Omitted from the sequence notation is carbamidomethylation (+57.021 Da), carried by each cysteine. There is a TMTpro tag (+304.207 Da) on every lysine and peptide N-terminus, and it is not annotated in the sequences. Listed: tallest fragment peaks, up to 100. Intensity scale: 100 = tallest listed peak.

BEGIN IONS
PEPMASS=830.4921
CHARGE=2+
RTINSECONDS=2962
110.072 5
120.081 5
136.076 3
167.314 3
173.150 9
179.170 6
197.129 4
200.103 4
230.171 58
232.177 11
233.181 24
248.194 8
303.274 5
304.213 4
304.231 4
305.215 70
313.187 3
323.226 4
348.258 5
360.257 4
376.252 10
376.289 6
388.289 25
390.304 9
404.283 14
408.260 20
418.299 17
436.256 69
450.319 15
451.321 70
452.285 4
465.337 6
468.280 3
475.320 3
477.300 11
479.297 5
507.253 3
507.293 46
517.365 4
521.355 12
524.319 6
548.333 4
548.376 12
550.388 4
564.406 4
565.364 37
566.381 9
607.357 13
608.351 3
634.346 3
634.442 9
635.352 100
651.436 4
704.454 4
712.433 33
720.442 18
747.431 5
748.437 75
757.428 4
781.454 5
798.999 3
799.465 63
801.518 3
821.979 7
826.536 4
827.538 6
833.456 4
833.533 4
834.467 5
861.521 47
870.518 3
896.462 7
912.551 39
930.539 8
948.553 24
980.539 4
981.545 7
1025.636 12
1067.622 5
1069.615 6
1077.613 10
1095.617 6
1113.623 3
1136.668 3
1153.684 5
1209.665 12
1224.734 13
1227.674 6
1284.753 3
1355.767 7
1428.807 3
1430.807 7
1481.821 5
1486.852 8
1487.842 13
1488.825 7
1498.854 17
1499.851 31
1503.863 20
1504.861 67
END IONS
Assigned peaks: 120.081 -> imm(F), 200.103 -> int AQ, 305.215 -> intact tag, 313.187 -> int AQI, 408.260 -> a1, 436.256 -> b1, 451.321 -> y1, 479.297 -> a2, 507.293 -> b2, 548.333 -> y2-NH3, 565.364 -> y2, 607.357 -> a3, 635.352 -> b3, 712.433 -> y3, 720.442 -> a4, 748.437 -> b4, 781.454 -> y4-H2O, 799.465 -> y4, 821.979 -> precursor-NH3++, 861.521 -> b5, 912.551 -> y5, 930.539 -> b6-H2O, 948.553 -> b6, 1025.636 -> y6, 1067.622 -> a7, 1077.613 -> b7-H2O, 1095.617 -> b7, 1136.668 -> y7-NH3, 1153.684 -> y7, 1209.665 -> b8, 1224.734 -> y8
Best match: MAQILSFNK 99%
Theoretical neutral mass: 1658.9675 Da; Bond coverage: 8 of 8; Peptide ends: one end was not made by the enzyme

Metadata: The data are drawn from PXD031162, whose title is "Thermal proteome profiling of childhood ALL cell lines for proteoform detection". The specimen is from Homo sapiens. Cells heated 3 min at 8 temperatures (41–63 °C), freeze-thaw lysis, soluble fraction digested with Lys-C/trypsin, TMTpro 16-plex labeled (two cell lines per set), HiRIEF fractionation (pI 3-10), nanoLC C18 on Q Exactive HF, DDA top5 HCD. Sample conditions: material: cells; health: childhood B cell precursor acute lymphoblastic leukemia; extract: soluble protein after heat treatment; fraction: 56. Protein cleavage by trypsin. Peptides were fragmented with HCD and the spectra were recorded on Q Exactive HF.